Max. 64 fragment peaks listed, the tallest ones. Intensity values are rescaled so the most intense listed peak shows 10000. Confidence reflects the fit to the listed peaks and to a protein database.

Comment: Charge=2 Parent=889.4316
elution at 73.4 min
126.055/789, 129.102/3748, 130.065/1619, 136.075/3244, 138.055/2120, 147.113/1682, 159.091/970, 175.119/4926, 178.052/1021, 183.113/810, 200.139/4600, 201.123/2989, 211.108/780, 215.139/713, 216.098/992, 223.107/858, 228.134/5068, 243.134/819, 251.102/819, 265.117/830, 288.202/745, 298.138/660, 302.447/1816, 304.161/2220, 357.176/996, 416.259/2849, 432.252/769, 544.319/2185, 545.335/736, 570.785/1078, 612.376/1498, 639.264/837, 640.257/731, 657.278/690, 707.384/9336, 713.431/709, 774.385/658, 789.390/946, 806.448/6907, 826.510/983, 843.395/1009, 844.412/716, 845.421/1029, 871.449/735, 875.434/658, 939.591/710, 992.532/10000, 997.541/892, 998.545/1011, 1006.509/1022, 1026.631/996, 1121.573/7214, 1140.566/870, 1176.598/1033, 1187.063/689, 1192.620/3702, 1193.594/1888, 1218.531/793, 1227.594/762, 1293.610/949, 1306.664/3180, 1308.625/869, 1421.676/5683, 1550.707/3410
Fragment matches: 136.08: immonium Y, 159.09: immonium W, 175.12: y1, 200.14: a2, 211.11: b2-NH3, 215.14: int(LQ(+0.98)-CO), 228.13: b2, 243.13: int(LQ(+0.98)), 288.20: y2, 357.18: b3, 416.26: y4, 544.32: y5, 639.26: b6-H2O, 640.26: b6-NH3, 657.28: b6, 707.38: y6, 806.45: y7, 992.53: y8, 1121.57: y9, 1192.62: y10, 1306.66: y11, 1421.68: y12, 1550.71: y13
Ranking:
* NLQ(+0.98)N(+0.98)NAEWVYQGAIR | 98%
Formula: C78H116N22O26
Mass error: +3.1 ppm
Bond coverage: 12 of 14
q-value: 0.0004
Protein: Apolipoprotein B-100 (APOB, P04114)
Location: 4107-4121
Observed mass: 1776.849 Da
Order not fixed by the main ion series: N1-L2, G12-A13

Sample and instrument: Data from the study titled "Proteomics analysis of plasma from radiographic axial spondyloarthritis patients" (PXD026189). Sample from Homo sapiens. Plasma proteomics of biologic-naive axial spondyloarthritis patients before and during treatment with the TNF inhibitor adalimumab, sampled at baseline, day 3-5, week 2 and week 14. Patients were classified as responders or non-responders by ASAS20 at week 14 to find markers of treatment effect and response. Experimental condition: material: depleted plasma; treatment: adalimumab; clinical group: axial spondyloarthritis, responder. Proteins were subjected to digestion with trypsin. Run on Q Exactive HF.